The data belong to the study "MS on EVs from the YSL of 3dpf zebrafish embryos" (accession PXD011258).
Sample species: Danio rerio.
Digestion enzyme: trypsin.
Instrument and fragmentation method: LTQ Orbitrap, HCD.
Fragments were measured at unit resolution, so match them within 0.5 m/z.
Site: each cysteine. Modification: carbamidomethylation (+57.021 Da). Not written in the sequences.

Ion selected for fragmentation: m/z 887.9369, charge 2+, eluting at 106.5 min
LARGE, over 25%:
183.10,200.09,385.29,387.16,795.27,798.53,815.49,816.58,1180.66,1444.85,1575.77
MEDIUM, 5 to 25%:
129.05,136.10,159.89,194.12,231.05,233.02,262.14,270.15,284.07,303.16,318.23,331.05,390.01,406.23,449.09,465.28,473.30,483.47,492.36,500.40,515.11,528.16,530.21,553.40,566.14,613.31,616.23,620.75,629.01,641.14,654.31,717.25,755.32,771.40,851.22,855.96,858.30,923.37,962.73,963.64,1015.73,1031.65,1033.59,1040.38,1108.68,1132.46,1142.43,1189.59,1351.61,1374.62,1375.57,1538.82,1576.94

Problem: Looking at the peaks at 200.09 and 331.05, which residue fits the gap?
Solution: The two peaks differ by 130.96; this matches methionine (M), residue mass 131.04.

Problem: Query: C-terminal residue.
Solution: R, arginine.

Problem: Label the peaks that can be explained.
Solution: y7 (815.49), y9 +AF (1033.59), y10 +F (1180.66), y12 +TY (1444.85), y13 +M (1575.77), b2 +AQ (200.09), b3 +M (331.05), b12 (1374.62), y2-H2O (270.15), b2-NH3 (183.10), a3 (303.16), imm. Y (136.10), b12 iso1 (1375.57), y13 iso1 (1576.94)

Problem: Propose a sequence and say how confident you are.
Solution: AQMTYFAFPGEMLLR (prob. 99%)

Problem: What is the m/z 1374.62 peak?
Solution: m/z 1374.62 corresponds to b12, i.e. the first 12 residues (AQMTYFAFPGEM), charge 1+.

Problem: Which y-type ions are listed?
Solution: y7, y9, y10, y12 and y13.